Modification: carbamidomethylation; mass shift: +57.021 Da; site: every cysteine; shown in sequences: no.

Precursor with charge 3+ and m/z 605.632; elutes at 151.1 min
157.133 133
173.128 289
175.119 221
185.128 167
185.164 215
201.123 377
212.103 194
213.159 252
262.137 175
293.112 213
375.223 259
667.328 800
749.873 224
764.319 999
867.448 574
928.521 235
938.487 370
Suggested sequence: DKGSNFDIASIYELDK (very likely)
Matched intensity: 76%
Bond coverage: 6 of 15
Source protein: ornithine decarboxylase (speC, Q9HVQ3)
Position in protein: 70-85
Order taken from the database: D1-D7, S10-I11, Y12-E13, D15-K16
Marked peaks: y2 = 262.137; y3 = 375.223; y5 = 667.328; y7 = 867.448; y8 = 938.487; b7 = 764.319; internal IA-CO = 157.133; internal SI-CO = 173.128; internal IA = 185.128; internal SI = 201.123; internal YE = 293.112

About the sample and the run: Sample from Pseudomonas aeruginosa PAO1. Sample details: material: cells; medium: M9 minimal medium; time: 16 h (mid-log phase). The protease used was trypsin. Spectra from Q Exactive.